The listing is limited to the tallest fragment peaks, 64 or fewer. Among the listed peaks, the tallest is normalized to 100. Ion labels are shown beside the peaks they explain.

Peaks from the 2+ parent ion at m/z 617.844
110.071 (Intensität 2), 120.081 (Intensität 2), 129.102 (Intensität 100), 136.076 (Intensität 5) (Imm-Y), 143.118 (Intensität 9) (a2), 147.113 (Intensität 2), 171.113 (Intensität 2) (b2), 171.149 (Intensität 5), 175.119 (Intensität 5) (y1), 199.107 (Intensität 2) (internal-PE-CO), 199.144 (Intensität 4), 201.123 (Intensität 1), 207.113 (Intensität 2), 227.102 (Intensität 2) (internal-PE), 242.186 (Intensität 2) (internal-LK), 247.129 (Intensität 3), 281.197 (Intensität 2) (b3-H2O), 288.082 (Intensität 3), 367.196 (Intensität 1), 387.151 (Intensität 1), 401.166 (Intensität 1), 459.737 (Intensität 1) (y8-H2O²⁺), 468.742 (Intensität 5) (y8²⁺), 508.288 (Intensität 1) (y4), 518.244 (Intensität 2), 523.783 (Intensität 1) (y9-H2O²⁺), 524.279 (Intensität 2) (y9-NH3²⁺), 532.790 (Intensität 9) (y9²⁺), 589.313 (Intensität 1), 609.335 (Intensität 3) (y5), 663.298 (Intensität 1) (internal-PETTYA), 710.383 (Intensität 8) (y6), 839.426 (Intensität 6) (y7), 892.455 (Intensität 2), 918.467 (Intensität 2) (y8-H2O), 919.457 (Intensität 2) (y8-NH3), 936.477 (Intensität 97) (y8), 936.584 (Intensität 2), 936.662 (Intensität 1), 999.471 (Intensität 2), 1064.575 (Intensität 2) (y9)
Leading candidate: GLKPETTYAVR
Estimated probability: 99%
Competing matches: none close
Chemical formula: C55H91N15O17
Calculated mass: 1233.6717 Da
Bond coverage: 7 of 10

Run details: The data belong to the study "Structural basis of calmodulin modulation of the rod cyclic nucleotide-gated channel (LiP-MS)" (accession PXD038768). This one is from Bos taurus. Conditions of this sample: material: rod outer segment membranes. Digestion was done with trypsin. Setup: Orbitrap Exploris 480, HCD.